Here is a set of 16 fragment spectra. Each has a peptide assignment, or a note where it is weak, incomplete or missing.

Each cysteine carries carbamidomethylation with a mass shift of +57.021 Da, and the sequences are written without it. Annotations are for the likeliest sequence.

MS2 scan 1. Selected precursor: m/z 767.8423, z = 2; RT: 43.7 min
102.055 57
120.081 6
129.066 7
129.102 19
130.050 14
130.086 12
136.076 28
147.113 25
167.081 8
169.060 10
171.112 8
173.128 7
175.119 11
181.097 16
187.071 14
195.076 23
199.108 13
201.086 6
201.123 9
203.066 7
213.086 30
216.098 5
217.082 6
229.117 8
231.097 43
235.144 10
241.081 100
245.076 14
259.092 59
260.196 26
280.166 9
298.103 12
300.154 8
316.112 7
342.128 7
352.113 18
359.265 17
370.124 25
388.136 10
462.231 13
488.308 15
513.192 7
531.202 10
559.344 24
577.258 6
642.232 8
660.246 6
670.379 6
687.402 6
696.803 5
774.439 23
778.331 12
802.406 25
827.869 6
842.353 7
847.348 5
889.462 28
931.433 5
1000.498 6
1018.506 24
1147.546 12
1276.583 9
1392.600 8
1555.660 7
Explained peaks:
y1 +K	147.113
y2 +L	260.196
y3 +V	359.265
y4 +E	488.308
y5 +A	559.344
y6 +Q	687.402
y7 +S	774.439
y8 +D	889.462
y9 +E	1018.506
y10 +E	1147.546
y11 +E	1276.583
b2 +EE	259.092
b3 +E	388.136
y1-H2O	129.102
y1-NH3	130.086
y6-NH3	670.379
y9-H2O	1000.498
b2-H2O	241.081
b3-H2O	370.124
a1	102.055
a2	231.097
int AE	201.086
int EV-CO	201.123
int DS	203.066
int SQ	216.098
int ED-CO	217.082
int EV	229.117
int ED	245.076
int AEV	300.154
Best match: EEEEEDSQAEVLK (99%)
PTMs: none
Precursor error: +1.2 ppm

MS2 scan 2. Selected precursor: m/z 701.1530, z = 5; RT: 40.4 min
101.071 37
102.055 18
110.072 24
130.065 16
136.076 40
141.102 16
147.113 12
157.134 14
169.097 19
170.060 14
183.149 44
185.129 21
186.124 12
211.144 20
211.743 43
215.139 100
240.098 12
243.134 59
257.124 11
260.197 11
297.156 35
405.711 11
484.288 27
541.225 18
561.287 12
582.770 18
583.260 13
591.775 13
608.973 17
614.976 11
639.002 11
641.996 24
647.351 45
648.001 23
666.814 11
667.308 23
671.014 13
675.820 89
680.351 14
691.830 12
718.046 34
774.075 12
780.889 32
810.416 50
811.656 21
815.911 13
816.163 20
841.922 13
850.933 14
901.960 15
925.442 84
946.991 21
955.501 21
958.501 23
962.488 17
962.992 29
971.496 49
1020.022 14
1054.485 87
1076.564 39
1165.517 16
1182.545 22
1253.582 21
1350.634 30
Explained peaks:
y1 +K	147.113
y2 +L	260.197
y4 +SH	484.288
y5 +Y	647.351
y6 +Y	810.416
y6²⁺	405.711
y7 +D	925.442
y8 +E	1054.485
y9 +Q	1182.545
y9²⁺	591.775
y10 +A	1253.582
y11 +P	1350.634
y11²⁺	675.820
y13²⁺ +PL	780.889
b2 +LE	243.134
b15³⁺	614.976
b16²⁺ +V	971.496
b16³⁺	648.001
b17²⁺ +P	1020.022
b17³⁺	680.351
b18²⁺ +L	1076.564
b18³⁺	718.046
b20³⁺ +PA	774.075
y9-NH3	1165.517
y9-H2O²⁺	582.770
y9-NH3²⁺	583.260
y11-H2O²⁺	666.814
y11-NH3²⁺	667.308
b16-H2O²⁺	962.488
a2	215.139
int PA-CO	141.102
int PA	169.097
int PL-CO	183.149
int PL	211.144
int QQ	257.124
int PAQ	297.156
int PAQED	541.225
immonium Q	101.071
immonium E	102.055
immonium H	110.072
immonium Y	136.076
b16-H2O²⁺ 13C	962.992
Best match: LEQQQWLHAHHPLHSVPLPAQEDYYSHLK (99%)
PTMs: none
Precursor error: -2.6 ppm

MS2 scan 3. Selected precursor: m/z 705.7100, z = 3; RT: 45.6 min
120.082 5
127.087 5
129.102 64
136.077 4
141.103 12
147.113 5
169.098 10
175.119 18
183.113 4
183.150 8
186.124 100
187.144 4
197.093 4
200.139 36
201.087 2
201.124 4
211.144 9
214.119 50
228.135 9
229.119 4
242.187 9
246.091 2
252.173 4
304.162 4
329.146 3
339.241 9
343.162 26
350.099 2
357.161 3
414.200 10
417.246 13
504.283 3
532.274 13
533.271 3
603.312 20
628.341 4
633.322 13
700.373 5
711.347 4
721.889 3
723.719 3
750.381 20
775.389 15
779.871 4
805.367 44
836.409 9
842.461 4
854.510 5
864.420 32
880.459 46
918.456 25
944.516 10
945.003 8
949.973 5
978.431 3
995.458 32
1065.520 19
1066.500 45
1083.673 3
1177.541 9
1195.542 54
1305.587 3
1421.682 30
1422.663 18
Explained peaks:
y1 +R	175.119
y2 +E	304.162
y3 +I	417.246
y4 +D	532.274
y5 +A	603.312
y6 +F	750.381
y7 +N	864.420
y8 +M	995.458
y9 +A	1066.500
y10 +E	1195.542
y8-NH3	978.431
y10-H2O	1177.541
int NVE	343.162
int NVEA	414.200
immonium F	120.082
Best match: [Carbamyl]-VVPVIRNVEAMNFADIER (99%)
PTMs: carbamylation on the N-terminus
Precursor error: +6.6 ppm

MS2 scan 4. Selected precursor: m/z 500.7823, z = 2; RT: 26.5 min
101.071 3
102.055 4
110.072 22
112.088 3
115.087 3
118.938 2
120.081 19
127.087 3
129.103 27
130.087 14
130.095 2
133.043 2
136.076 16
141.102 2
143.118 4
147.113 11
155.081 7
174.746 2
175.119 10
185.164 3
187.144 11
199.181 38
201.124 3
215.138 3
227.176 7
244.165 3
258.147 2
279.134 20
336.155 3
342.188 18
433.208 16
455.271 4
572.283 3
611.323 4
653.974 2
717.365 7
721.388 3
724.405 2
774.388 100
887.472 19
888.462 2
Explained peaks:
y1 +K	147.113
y2 +P	244.165
y7	774.388
y8 +I	887.472
b2 +LI	227.176
y1-H2O	129.103
y1-NH3	130.087
a2	199.181
int IS	201.124
immonium E	102.055
Best match: LISTEVNPK (35%) or [Acetyl]-ALYRNPPK (25%) or LLGDLWQR (15%) or anything else (25%)

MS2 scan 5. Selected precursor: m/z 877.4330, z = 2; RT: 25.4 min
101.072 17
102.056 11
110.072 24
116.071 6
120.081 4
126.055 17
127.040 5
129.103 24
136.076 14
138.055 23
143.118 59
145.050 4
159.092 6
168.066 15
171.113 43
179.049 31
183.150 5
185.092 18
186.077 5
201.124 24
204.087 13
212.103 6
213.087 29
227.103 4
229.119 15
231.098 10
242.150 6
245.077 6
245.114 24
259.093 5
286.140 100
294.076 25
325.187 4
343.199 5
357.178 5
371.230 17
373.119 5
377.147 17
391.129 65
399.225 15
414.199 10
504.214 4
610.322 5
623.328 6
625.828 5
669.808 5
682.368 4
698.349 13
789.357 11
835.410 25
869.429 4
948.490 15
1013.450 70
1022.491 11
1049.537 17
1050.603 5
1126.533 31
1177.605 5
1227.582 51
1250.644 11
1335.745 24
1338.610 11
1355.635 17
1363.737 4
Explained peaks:
y1 +C	179.049
y2 +D	294.076
y3 +P	391.129
y4 +L	504.214
y6 +RE	789.357
y8 +HS	1013.450
y9 +I	1126.533
y10 +T	1227.582
y11 +Q	1355.635
b2 +GI	171.113
b3 +D	286.140
b4 +L	399.225
b11	1250.644
b11²⁺	625.828
b12 +L	1363.737
b12²⁺	682.368
y3-H2O	373.119
y11-NH3	1338.610
y11-NH3²⁺	669.808
b6-H2O	610.322
a2	143.118
a4	371.230
a12	1335.745
int PD-CO	185.092
int ID-CO	201.124
int PD	213.087
int ID	229.119
int LQ	242.150
int LQT-H2O	325.187
int LQT	343.199
int DLQ	357.178
immonium Q	101.072
immonium E	102.056
immonium H	110.072
Best match: GIDLQTIHSRELPDC (99%)
PTMs: only the fixed ones
Precursor error: +2.8 ppm

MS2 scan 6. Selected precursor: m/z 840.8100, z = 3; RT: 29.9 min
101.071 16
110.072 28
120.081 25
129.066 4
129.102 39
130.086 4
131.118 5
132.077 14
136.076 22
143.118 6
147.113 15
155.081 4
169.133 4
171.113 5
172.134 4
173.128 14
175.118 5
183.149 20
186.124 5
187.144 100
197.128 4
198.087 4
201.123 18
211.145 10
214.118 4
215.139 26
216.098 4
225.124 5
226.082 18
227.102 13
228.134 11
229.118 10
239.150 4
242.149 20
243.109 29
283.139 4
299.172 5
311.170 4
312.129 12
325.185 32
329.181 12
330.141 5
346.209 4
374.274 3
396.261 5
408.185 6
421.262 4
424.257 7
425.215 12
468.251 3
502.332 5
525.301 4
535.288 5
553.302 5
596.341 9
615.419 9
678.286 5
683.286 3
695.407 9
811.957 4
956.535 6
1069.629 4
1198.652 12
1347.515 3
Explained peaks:
y1 +K	147.113
y3 +KV	374.274
y4 +Q	502.332
y5 +I	615.419
y7²⁺ +PE	421.262
y8 +D	956.535
y9 +I	1069.629
y10 +E	1198.652
b2 +TI	215.139
b3 +N	329.181
y1-H2O	129.102
y1-NH3	130.086
b2-H2O	197.128
b3-H2O	311.170
a2	187.144
int NQS-H2O	312.129
int PLN	325.185
int NQS	330.141
int PLNV	424.257
int PEIQK	596.341
int PEIQKV	695.407
immonium Q	101.071
Best match: TINQSLLQPLNVEIDPEIQKVK picked at isotope +1 (85%) or anything else (15%)
PTMs: none

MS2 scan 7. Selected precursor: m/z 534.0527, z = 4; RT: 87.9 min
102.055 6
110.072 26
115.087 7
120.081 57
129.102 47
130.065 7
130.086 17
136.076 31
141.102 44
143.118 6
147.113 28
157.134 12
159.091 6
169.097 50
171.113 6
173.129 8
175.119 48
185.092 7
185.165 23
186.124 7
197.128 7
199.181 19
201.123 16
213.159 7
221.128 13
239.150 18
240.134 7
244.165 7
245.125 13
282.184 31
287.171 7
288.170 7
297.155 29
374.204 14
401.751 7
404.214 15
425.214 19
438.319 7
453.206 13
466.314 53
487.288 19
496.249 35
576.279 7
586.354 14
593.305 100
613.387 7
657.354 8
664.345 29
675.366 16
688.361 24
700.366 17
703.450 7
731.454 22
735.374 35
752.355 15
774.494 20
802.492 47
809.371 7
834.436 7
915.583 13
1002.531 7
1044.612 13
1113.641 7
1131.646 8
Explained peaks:
y1 +R	175.119
y3 +YS	425.214
y4 +A	496.249
y5 +P	593.305
y5²⁺	297.155
y6 +A	664.345
y7 +A	735.374
y8 +V	834.436
y10 +PA	1002.531
b4	466.314
b5²⁺ +P	282.184
b7 +PA	731.454
b8 +A	802.492
b8²⁺	401.751
b9 +I	915.583
b10 +E	1044.612
b11 +S	1131.646
y2-NH3	245.125
y5-NH3	576.279
y13-H2O²⁺	657.354
b2-NH3	239.150
b2-NH3²⁺	120.081
b11-H2O	1113.641
a4	438.319
a8	774.494
int PA-CO	141.102
int AV-CO	143.118
int PA	169.097
int AV	171.113
int SP	185.092
int PAA	240.134
immonium E	102.055
immonium Y	136.076
Best match: VRPLPPAAIESPAVAAPAYSR (99%)
PTMs: none
Precursor error: +3.5 ppm

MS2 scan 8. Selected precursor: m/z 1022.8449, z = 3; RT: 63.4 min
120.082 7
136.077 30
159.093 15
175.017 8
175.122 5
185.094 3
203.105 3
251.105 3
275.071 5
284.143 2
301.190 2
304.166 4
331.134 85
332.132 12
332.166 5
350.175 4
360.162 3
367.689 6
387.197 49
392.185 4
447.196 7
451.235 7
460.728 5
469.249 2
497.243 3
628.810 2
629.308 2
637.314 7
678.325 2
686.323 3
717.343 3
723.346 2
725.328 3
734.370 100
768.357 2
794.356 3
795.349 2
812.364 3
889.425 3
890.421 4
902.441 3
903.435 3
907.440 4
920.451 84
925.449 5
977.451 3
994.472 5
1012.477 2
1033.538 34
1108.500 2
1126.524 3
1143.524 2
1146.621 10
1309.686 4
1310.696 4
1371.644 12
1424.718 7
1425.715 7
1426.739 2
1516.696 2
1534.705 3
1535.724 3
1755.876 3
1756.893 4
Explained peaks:
y1 +R	175.122
y2 +E	304.166
y3 +F	451.235
y4 +W	637.314
y5 +P	734.370
y5²⁺	367.689
y6 +W	920.451
y6²⁺	460.728
y7 +I	1033.538
y8 +L	1146.621
y9 +Y	1309.686
y10 +D	1424.718
y5-NH3	717.343
y6-H2O	902.441
int TT-H2O	185.094
int TT	203.105
int WP	284.143
int TTF-H2O	332.166
int TTF	350.175
int IDY	392.185
int TTFF	497.243
immonium F	120.082
immonium Y	136.077
immonium W	159.093
y9 13C	1310.696
y10 13C	1425.715
Best match: NKKTTFFGGNSISM[Oxidation]IDYLIWPWFER (90%)
PTMs: oxidation on M14
Precursor error: +0.6 ppm

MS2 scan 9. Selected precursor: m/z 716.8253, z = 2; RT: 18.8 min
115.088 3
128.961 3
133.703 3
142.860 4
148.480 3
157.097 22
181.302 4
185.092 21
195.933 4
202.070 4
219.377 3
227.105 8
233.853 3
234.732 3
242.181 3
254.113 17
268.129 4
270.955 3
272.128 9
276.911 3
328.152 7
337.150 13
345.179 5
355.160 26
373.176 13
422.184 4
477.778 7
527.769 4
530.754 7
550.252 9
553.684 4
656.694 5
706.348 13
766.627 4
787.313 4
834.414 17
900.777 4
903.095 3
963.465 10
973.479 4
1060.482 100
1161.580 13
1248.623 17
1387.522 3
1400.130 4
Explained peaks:
y3 +RSC	422.184
y4 +Q	550.252
y6 +GV	706.348
y9 +PEQ	1060.482
y9²⁺	530.754
b2 +SP	185.092
b3 +S	272.128
b4 +T	373.176
b3-H2O	254.113
b4-H2O	355.160
a2	157.097
a4	345.179
int PE	227.105
int TPE	328.152
Best match: SPSTPEQGVQRSC (90%)
PTMs: only the fixed ones
Precursor error: -3.6 ppm

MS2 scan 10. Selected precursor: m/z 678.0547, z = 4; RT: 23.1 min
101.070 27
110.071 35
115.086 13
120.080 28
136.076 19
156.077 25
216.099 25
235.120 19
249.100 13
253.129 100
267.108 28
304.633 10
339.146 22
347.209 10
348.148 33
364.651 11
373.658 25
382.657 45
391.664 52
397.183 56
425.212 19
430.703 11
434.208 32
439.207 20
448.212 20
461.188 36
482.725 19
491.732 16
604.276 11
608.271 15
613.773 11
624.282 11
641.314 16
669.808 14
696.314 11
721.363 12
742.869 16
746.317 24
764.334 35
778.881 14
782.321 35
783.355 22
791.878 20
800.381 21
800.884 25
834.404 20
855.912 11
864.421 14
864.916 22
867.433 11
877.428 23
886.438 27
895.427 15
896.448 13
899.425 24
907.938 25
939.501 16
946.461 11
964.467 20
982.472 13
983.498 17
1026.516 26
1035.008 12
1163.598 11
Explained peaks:
y1 +H	156.077
y2 +P	253.129
y4 +GS	397.183
b2 +EH	267.108
b4 +GH	461.188
b5²⁺ +F	304.633
b6²⁺ +S	348.148
b7 +S	782.321
b7²⁺	391.664
y2-H2O	235.120
b2-H2O	249.100
b6-H2O²⁺	339.146
b7-H2O²⁺	382.657
int QS	216.099
immonium Q	101.070
immonium H	110.071
immonium F	120.080
immonium Y	136.076
Best match: EHGHFSSLSQ[Deamidated]DSAYHSGIQSRGSPH (35%) or EHGHFSSLSQDSAYHSGIQ[Deamidated]SRGSPH (35%) or EHGHFSSLSQDSAYHSGIQSRGSPH picked at isotope +1 (15%)

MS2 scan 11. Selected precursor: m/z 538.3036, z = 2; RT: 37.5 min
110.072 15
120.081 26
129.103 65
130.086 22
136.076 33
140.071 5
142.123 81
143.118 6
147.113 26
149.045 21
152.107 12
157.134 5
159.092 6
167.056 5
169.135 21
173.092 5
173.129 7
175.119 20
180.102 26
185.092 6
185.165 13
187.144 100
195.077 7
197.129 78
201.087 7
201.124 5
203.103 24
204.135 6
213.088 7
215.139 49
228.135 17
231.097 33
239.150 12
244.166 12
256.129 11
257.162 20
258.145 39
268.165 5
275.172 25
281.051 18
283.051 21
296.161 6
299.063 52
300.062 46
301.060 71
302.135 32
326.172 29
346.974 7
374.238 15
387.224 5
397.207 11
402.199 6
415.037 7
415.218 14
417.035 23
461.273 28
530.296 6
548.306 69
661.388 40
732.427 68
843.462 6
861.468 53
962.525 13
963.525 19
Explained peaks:
y1 +K	147.113
y2 +Q	275.172
y3 +V	374.238
y4 +S	461.273
y5 +S	548.306
y6 +I	661.388
y7 +A	732.427
y8 +E	861.468
y9 +T	962.525
b2 +IT	215.139
b4 +EA	415.218
y1-H2O	129.103
y1-NH3	130.086
y2-H2O	257.162
y2-NH3	258.145
y5-H2O	530.296
y8-H2O	843.462
b2-H2O	197.129
b3-H2O	326.172
b4-H2O	397.207
a2	187.144
a4	387.224
int EA-CO	173.092
int IS-CO	173.129
int EA	201.087
int IS	201.124
int TE-CO	203.103
int TE-H2O	213.088
int VQ	228.135
int TE	231.097
int TEA	302.135
int SSVQ	402.199
Best match: ITEAISSVQK (99%)
PTMs: none
Precursor error: +0.5 ppm

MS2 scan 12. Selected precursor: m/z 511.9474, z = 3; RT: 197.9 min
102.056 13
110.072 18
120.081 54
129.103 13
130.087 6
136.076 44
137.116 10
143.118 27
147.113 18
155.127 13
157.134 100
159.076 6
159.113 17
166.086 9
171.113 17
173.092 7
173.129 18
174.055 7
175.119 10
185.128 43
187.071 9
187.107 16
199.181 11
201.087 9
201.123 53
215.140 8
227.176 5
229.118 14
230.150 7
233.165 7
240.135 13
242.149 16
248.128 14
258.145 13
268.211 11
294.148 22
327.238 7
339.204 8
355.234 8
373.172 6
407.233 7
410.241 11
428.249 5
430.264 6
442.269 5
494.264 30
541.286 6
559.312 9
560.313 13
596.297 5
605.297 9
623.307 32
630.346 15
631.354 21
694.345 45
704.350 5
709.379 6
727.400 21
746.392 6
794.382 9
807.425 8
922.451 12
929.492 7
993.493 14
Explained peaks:
y1 +K	147.113
y2 +M[Oxidation]	294.148
y3 +I	407.233
y4 +S	494.264
y5 +E	623.307
y6 +A	694.345
y7 +L	807.425
y8 +D	922.451
y9 +A	993.493
b2 +AI	185.128
b3 +G	242.149
b4 +L	355.234
b5 +S	442.269
b8 +VAD	727.400
y1-H2O	129.103
y1-NH3	130.087
y2-CH4SO	230.150
y4-CH4SO	430.264
y5-CH4SO	559.312
y5-H2O	605.297
y6-CH4SO	630.346
y9-CH4SO	929.492
a2	157.134
a4	327.238
int GLS-H2O	240.135
int GLS	258.145
int SVAD	373.172
immonium E	102.056
Best match: AIGLSVADLAESIM[Oxidation]K (99%)
PTMs: oxidation on M14
Precursor error: +5.5 ppm

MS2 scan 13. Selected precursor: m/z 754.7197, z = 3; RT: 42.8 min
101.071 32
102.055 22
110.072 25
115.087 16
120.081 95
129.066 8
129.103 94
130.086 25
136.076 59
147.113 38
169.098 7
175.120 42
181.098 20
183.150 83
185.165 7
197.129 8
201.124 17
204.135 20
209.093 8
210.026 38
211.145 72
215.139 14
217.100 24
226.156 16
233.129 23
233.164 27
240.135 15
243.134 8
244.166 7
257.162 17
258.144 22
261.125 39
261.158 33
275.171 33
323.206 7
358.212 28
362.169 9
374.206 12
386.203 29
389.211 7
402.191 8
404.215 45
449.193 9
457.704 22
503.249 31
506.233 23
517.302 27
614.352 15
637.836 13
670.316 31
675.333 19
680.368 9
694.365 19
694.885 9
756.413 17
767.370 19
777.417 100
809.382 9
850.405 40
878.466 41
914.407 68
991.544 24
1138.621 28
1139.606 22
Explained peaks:
y1 +K	147.113
y2 +G	204.135
y3 +A	275.171
y4 +E	404.215
y5 +I	517.302
y6 +Y	680.368
y7 +P	777.417
y7²⁺	389.211
y8 +T	878.466
y9 +L	991.544
y10 +F	1138.621
b9	914.407
b9²⁺	457.704
b10²⁺ +P	506.233
y1-H2O	129.103
y1-NH3	130.086
y3-H2O	257.162
y3-NH3	258.144
y4-H2O	386.203
b2-CH4SO	181.098
b9-CH4SO	850.405
b9-NH3²⁺	449.193
a2	217.100
int AG	129.066
int PL-CO	183.150
int LT-H2O	197.129
int PL	211.145
int LT	215.139
int PK	226.156
int PY-CO	233.129
int LF-CO	233.164
int IE	243.134
int PY	261.125
int LF	261.158
int PPK	323.206
int PLF	358.212
int TPY	362.169
int PYI	374.206
int PYIE	503.249
immonium Q	101.071
immonium E	102.055
immonium F	120.081
immonium Y	136.076
Best match: M[Oxidation]PPKGDSGQPLFLTPYIEAGK (99%)
PTMs: oxidation on M1
Precursor error: -1.3 ppm

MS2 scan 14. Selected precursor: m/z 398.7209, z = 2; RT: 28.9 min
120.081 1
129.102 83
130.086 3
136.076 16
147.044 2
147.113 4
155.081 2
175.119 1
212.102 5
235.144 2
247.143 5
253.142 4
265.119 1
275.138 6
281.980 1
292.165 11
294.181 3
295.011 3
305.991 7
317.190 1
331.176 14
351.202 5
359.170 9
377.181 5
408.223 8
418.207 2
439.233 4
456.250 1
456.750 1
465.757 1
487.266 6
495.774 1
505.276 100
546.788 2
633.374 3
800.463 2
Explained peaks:
y1 +K	147.113
y2 +F	294.181
y3 +G	351.202
y4 +G	408.223
y5 +P	505.276
y5²⁺	253.142
y6 +K	633.374
y6²⁺	317.190
b2 +YK	292.165
y1-H2O	129.102
y1-NH3	130.086
b2-NH3	275.138
int PG	155.081
int PGG	212.102
int PGGF	359.170
immonium F	120.081
immonium Y	136.076
Best match: YKPGGFK (99%)
PTMs: none
Precursor error: -0.8 ppm

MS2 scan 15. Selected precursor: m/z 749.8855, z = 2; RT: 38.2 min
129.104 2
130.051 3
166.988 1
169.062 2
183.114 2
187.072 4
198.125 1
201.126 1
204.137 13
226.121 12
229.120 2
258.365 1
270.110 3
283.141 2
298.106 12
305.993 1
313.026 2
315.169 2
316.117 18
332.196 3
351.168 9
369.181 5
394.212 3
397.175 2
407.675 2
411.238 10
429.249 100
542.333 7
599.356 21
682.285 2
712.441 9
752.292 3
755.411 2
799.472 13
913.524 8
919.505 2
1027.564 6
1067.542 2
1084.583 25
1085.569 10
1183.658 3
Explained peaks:
y2 +GK	204.137
y3 +Q	332.196
y4 +P	429.249
y5 +L	542.333
y6 +G	599.356
y7 +L	712.441
y8 +S	799.472
y9 +N	913.524
y10 +N	1027.564
y11 +G	1084.583
y12 +V	1183.658
b2 +EG	187.072
b3 +E	316.117
y1-H2O	129.104
y3-NH3	315.169
y4-H2O	411.238
b2-H2O	169.062
b3-H2O	298.106
b4-H2O	397.175
b7-H2O	682.285
int SL-H2O	183.114
int PQ-CO	198.125
int SL	201.126
int PQ	226.121
int EV	229.120
int PQG	283.141
Best match: EGEVGNNSLGLPQGK (99%)
PTMs: none
Precursor error: +9.4 ppm

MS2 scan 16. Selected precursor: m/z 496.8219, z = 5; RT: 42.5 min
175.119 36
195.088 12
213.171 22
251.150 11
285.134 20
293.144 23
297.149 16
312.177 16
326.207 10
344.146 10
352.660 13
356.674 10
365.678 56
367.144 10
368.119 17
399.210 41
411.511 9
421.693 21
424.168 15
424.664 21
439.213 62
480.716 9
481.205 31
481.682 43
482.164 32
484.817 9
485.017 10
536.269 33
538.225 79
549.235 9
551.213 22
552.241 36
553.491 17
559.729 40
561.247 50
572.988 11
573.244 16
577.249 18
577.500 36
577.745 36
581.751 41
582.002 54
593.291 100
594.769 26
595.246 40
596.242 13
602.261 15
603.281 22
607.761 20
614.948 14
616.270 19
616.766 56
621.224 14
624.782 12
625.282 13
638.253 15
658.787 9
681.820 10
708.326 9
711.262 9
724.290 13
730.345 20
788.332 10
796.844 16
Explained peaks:
y1 +R	175.119
y2 +H	312.177
y3 +S	399.210
y4 +H	536.269
y5 +G	593.291
y5²⁺	297.149
y6 +H	730.345
y6²⁺	365.678
y7²⁺ +F	439.213
y7³⁺	293.144
y9²⁺ +ED	561.247
y10²⁺ +Q	625.282
y11²⁺ +L	681.820
y13²⁺ +DD	796.844
y14³⁺ +H	577.249
y15³⁺ +L	614.948
b6	638.253
b10²⁺	559.729
b11²⁺ +L	616.270
y6-H2O²⁺	356.674
y9-H2O²⁺	552.241
y10-NH3²⁺	616.766
y13-NH3²⁺	788.332
int GH	195.088
int LH	251.150
int FH	285.134
int DDL	344.146
int HDD	368.119
int HDDL	481.205
Best match: [Carbamyl]-LGGHDDLHDDLQEDFHGHSHR (99%)
PTMs: carbamylation on the N-terminus
Precursor error: +3.3 ppm

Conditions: Sample species: Homo sapiens. Acquired with HCD fragmentation.